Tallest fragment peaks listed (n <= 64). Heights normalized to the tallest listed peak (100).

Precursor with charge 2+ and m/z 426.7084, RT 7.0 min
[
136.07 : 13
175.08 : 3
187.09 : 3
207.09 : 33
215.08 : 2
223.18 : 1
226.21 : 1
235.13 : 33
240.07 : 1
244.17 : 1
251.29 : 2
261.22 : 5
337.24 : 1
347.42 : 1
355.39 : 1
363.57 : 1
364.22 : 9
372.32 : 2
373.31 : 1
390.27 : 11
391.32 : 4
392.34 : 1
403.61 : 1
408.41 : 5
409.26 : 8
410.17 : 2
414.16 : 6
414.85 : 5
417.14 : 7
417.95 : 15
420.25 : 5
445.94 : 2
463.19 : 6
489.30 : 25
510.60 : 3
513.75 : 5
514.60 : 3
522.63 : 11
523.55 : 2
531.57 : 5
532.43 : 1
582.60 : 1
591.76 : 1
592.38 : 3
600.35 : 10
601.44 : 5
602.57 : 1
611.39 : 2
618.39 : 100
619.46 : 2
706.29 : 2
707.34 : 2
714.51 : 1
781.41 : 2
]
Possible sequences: {"AYEVENK": 0.99}
Formula: C37H57N9O14
Calculated monoisotopic mass: 851.4025 Da
Explained intensity: 70%
Bonds covered: 4 of 6
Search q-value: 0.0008
Annotation: 136.07 immonium Y | 207.09 a2 | 235.13 b2 | 261.22 y2 | 364.22 b3 | 372.32 y3-H2O | 390.27 y3 | 417.95 precursor-H2O++ | 463.19 b4 | 489.30 y4 | 592.38 b5 | 600.35 y5-H2O | 618.39 y5 | 619.46 y5 M+1

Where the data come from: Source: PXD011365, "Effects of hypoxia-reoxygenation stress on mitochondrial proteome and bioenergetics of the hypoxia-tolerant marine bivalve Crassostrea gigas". Source organism: Magallana gigas. Experimental condition: material: gill mitochondria. Peptides were generated by digestion with trypsin. Tandem mass spectra were obtained by CID. Fragment tolerance: 0.5 m/z.